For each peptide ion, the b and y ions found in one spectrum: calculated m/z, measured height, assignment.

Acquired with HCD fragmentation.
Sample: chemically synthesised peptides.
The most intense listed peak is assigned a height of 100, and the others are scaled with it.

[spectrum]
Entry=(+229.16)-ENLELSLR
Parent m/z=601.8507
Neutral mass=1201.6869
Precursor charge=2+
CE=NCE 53
mass:175.119 | int:82 | label:y1
mass:288.203 | int:8 | label:y2
mass:359.213 | int:48 | label:b1
mass:375.235 | int:7 | label:y3
mass:473.256 | int:100 | label:b2
mass:488.319 | int:14 | label:y4
mass:586.340 | int:40 | label:b3
mass:617.362 | int:2 | label:y5
mass:715.382 | int:39 | label:b4
mass:730.446 | int:2 | label:y6
mass:828.466 | int:3 | label:b5
mass:844.489 | int:2 | label:y7

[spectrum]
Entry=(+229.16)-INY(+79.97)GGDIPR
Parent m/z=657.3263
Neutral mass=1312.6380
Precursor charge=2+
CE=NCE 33
mass:175.119 | int:18 | label:y1
mass:272.172 | int:62 | label:y2
mass:343.254 | int:19 | label:b1
mass:385.256 | int:100 | label:y3
mass:457.297 | int:5 | label:b2
mass:500.283 | int:2 | label:y4
mass:614.326 | int:3 | label:y6
mass:700.327 | int:3 | label:b3
mass:757.348 | int:2 | label:b4
mass:814.370 | int:3 | label:b5
mass:929.397 | int:78 | label:b6
mass:971.398 | int:12 | label:y8
mass:1042.481 | int:28 | label:b7
mass:1139.534 | int:3 | label:b8

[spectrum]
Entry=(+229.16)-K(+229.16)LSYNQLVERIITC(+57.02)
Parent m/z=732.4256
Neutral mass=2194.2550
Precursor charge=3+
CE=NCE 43
mass:179.048 | int:46 | label:y1
mass:280.096 | int:30 | label:y2
mass:294.218 | int:35 | label:b1++
mass:350.760 | int:25 | label:b2++
mass:393.180 | int:2 | label:y3
mass:394.276 | int:51 | label:b3++
mass:475.807 | int:21 | label:b4++
mass:532.829 | int:55 | label:b5++
mass:587.428 | int:19 | label:b1
mass:596.858 | int:100 | label:b6++
mass:653.400 | int:46 | label:b7++
mass:662.365 | int:17 | label:y5
mass:700.512 | int:6 | label:b2
mass:702.934 | int:16 | label:b8++
mass:767.456 | int:17 | label:b9++
mass:787.544 | int:5 | label:b3
mass:791.408 | int:12 | label:y6
mass:845.506 | int:5 | label:b10++
mass:890.476 | int:27 | label:y7
mass:950.608 | int:3 | label:b4
mass:1003.560 | int:15 | label:y8
mass:1064.651 | int:9 | label:b5
mass:1131.619 | int:8 | label:y9
mass:1192.709 | int:2 | label:b6
mass:1245.662 | int:8 | label:y10
mass:1408.725 | int:4 | label:y11
mass:1495.757 | int:4 | label:y12
mass:1608.841 | int:3 | label:y13

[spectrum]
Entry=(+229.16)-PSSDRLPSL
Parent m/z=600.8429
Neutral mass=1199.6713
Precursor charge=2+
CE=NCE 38
mass:132.102 | int:4 | label:y1
mass:219.134 | int:10 | label:y2
mass:316.187 | int:67 | label:y3
mass:386.711 | int:100 | label:b5++
mass:414.255 | int:14 | label:b2
mass:443.253 | int:19 | label:b6++
mass:491.780 | int:9 | label:b7++
mass:501.287 | int:13 | label:b3
mass:535.296 | int:22 | label:b8++
mass:585.372 | int:55 | label:y5
mass:616.314 | int:50 | label:b4
mass:700.399 | int:3 | label:y6
mass:772.415 | int:4 | label:b5
mass:787.431 | int:9 | label:y7
mass:874.463 | int:12 | label:y8

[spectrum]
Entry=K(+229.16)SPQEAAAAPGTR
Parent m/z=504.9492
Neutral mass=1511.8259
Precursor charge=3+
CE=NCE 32
mass:175.119 | int:10 | label:y1
mass:215.624 | int:7 | label:y4++
mass:271.679 | int:2 | label:b3++
mass:400.229 | int:27 | label:b5++
mass:430.241 | int:60 | label:y4
mass:435.748 | int:27 | label:b6++
mass:445.297 | int:100 | label:b2
mass:471.266 | int:20 | label:b7++
mass:501.278 | int:36 | label:y5
mass:506.785 | int:12 | label:b8++
mass:534.775 | int:7 | label:y11++
mass:572.315 | int:68 | label:y6
mass:643.352 | int:74 | label:y7
mass:714.389 | int:54 | label:y8
mass:799.451 | int:5 | label:b5
mass:843.432 | int:37 | label:y9
mass:971.490 | int:4 | label:y10

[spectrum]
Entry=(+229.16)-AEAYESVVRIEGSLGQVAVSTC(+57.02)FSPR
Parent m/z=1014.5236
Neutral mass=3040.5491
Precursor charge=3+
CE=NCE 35
mass:175.119 | int:29 | label:y1
mass:272.172 | int:31 | label:y2
mass:301.207 | int:56 | label:b1
mass:359.204 | int:15 | label:y3
mass:430.250 | int:63 | label:b2
mass:501.287 | int:29 | label:b3
mass:506.272 | int:19 | label:y4
mass:617.835 | int:45 | label:b9++
mass:664.350 | int:24 | label:b4
mass:666.303 | int:6 | label:y5
mass:674.377 | int:11 | label:b10++
mass:738.898 | int:65 | label:b11++
mass:767.350 | int:10 | label:y6
mass:793.393 | int:45 | label:b5
mass:810.925 | int:31 | label:b13++
mass:854.383 | int:47 | label:y7
mass:867.467 | int:27 | label:b14++
mass:880.425 | int:40 | label:b6
mass:895.978 | int:24 | label:b15++
mass:953.451 | int:37 | label:y8
mass:960.007 | int:100 | label:b16++
mass:979.493 | int:58 | label:b7
mass:1009.541 | int:82 | label:b17++
mass:1024.488 | int:73 | label:y9
mass:1032.039 | int:10 | label:y19++
mass:1045.060 | int:74 | label:b18++
mass:1078.562 | int:35 | label:b8
mass:1081.573 | int:13 | label:y20++
mass:1094.594 | int:44 | label:b19++
mass:1123.556 | int:37 | label:y10
mass:1125.089 | int:56 | label:y21++
mass:1138.110 | int:11 | label:b20++
mass:1188.634 | int:13 | label:b21++
mass:1189.610 | int:34 | label:y22++
mass:1251.615 | int:15 | label:y11
mass:1268.649 | int:13 | label:b22++
mass:1271.142 | int:24 | label:y23++
mass:1306.661 | int:42 | label:y24++
mass:1308.636 | int:48 | label:y12
mass:1371.182 | int:34 | label:y25++
mass:1421.721 | int:19 | label:y13
mass:1434.226 | int:29 | label:b25++
mass:1565.774 | int:39 | label:y15
mass:1694.817 | int:15 | label:y16

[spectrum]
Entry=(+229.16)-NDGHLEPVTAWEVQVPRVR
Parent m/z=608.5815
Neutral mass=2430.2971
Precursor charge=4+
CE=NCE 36
mass:175.119 | int:24 | label:y1
mass:274.187 | int:2 | label:y2
mass:313.708 | int:2 | label:y5++
mass:327.164 | int:76 | label:b4++
mass:383.706 | int:22 | label:b5++
mass:427.272 | int:9 | label:y7++
mass:448.227 | int:31 | label:b6++
mass:459.240 | int:15 | label:b2
mass:491.793 | int:4 | label:y8++
mass:496.754 | int:9 | label:b7++
mass:512.960 | int:4 | label:y13+++
mass:516.262 | int:39 | label:b3
mass:527.341 | int:7 | label:y4
mass:584.833 | int:15 | label:y9++
mass:620.352 | int:17 | label:y10++
mass:632.330 | int:2 | label:b10++
mass:653.320 | int:43 | label:b4
mass:670.875 | int:44 | label:y11++
mass:720.410 | int:20 | label:y12++
mass:754.468 | int:4 | label:y6
mass:766.405 | int:7 | label:b5
mass:768.936 | int:100 | label:y13++
mass:789.891 | int:4 | label:b12++
mass:833.457 | int:22 | label:y14++
mass:853.537 | int:6 | label:y7
mass:889.999 | int:7 | label:y15++
mass:895.447 | int:17 | label:b6
mass:982.579 | int:4 | label:y8
mass:1168.659 | int:4 | label:y9
mass:1239.696 | int:2 | label:y10
mass:1340.743 | int:4 | label:y11

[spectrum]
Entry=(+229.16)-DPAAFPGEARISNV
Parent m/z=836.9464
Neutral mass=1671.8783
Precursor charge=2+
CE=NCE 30
mass:345.197 | int:100 | label:b1
mass:442.250 | int:2 | label:b2
mass:513.287 | int:7 | label:b3
mass:584.324 | int:16 | label:b4
mass:621.327 | int:4 | label:b10++
mass:659.383 | int:13 | label:y6
mass:731.393 | int:16 | label:b5
mass:778.407 | int:2 | label:b13++
mass:788.426 | int:7 | label:y7
mass:942.500 | int:9 | label:y9
mass:1014.509 | int:2 | label:b8
mass:1089.569 | int:2 | label:y10
mass:1328.696 | int:18 | label:y13

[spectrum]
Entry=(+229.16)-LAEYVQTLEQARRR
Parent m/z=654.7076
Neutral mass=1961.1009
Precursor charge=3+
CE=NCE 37
mass:175.119 | int:100 | label:y1
mass:279.683 | int:2 | label:y4++
mass:331.220 | int:4 | label:y2
mass:343.254 | int:22 | label:b1
mass:343.712 | int:13 | label:y5++
mass:414.291 | int:15 | label:b2
mass:543.334 | int:24 | label:b3
mass:579.329 | int:2 | label:y9++
mass:686.417 | int:2 | label:y5
mass:706.397 | int:30 | label:b4
mass:710.394 | int:7 | label:y11++
mass:774.916 | int:3 | label:y12++
mass:805.466 | int:14 | label:b5
mass:810.434 | int:12 | label:y13++
mass:816.451 | int:7 | label:b12++
mass:894.502 | int:45 | label:b13++
mass:933.524 | int:8 | label:b6
mass:1034.572 | int:5 | label:b7

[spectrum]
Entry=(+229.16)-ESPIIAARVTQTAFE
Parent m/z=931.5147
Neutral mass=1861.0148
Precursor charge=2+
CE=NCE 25
mass:148.060 | int:1 | label:y1
mass:295.129 | int:11 | label:y2
mass:359.213 | int:45 | label:b1
mass:366.166 | int:2 | label:y3
mass:446.245 | int:46 | label:b2
mass:467.214 | int:4 | label:y4
mass:534.324 | int:5 | label:b8++
mass:583.858 | int:3 | label:b9++
mass:595.272 | int:3 | label:y5
mass:656.382 | int:10 | label:b4
mass:696.320 | int:4 | label:y6
mass:698.411 | int:14 | label:b11++
mass:748.935 | int:20 | label:b12++
mass:769.466 | int:15 | label:b5
mass:784.454 | int:80 | label:b13++
mass:840.503 | int:6 | label:b6
mass:857.988 | int:100 | label:b14++
mass:911.540 | int:4 | label:b7
mass:1022.527 | int:4 | label:y9
mass:1093.564 | int:9 | label:y10
mass:1206.648 | int:5 | label:y11
mass:1416.785 | int:11 | label:y13
mass:1503.817 | int:6 | label:y14

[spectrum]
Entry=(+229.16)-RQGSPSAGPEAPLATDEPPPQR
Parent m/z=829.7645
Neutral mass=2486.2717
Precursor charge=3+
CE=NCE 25
mass:594.336 | int:80 | label:y5
mass:598.815 | int:40 | label:b10++
mass:610.817 | int:40 | label:y11++
mass:634.333 | int:80 | label:b11++
mass:723.378 | int:20 | label:y6
mass:739.402 | int:20 | label:b13++
mass:774.920 | int:20 | label:b14++
mass:882.958 | int:60 | label:b16++
mass:939.453 | int:20 | label:y8
mass:947.479 | int:100 | label:b17++
mass:1220.627 | int:40 | label:y11

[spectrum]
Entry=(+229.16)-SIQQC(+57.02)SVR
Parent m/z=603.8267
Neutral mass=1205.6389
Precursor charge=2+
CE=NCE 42
mass:175.119 | int:100 | label:y1
mass:274.187 | int:5 | label:y2
mass:317.202 | int:38 | label:b1
mass:361.219 | int:7 | label:y3
mass:430.286 | int:38 | label:b2
mass:521.250 | int:4 | label:y4
mass:558.345 | int:56 | label:b3
mass:649.309 | int:10 | label:y5
mass:686.403 | int:30 | label:b4
mass:777.367 | int:11 | label:y6
mass:846.434 | int:12 | label:b5
mass:890.451 | int:14 | label:y7
mass:933.466 | int:14 | label:b6

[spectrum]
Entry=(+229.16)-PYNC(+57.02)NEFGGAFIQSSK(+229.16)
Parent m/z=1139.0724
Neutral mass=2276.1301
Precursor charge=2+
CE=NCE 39
mass:327.223 | int:9 | label:b1
mass:376.276 | int:100 | label:y1
mass:463.308 | int:66 | label:y2
mass:490.286 | int:63 | label:b2
mass:550.340 | int:95 | label:y3
mass:604.329 | int:61 | label:b3
mass:678.398 | int:82 | label:y4
mass:764.360 | int:35 | label:b4
mass:791.482 | int:42 | label:y5
mass:878.403 | int:43 | label:b5
mass:938.551 | int:33 | label:y6
mass:1007.445 | int:61 | label:b6
mass:1066.609 | int:20 | label:y8
mass:1123.631 | int:33 | label:y9
mass:1154.514 | int:22 | label:b7
mass:1268.557 | int:17 | label:b9
mass:1270.699 | int:19 | label:y10
mass:1339.594 | int:20 | label:b10
mass:1486.662 | int:11 | label:b11

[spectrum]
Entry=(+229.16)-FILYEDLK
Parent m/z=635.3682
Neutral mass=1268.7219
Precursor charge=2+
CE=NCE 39
mass:147.113 | int:60 | label:y1
mass:260.197 | int:39 | label:y2
mass:375.224 | int:7 | label:y3
mass:377.239 | int:53 | label:b1
mass:490.323 | int:69 | label:b2
mass:603.407 | int:100 | label:b3
mass:667.330 | int:4 | label:y5
mass:766.470 | int:37 | label:b4
mass:895.513 | int:18 | label:b5
mass:1010.540 | int:75 | label:b6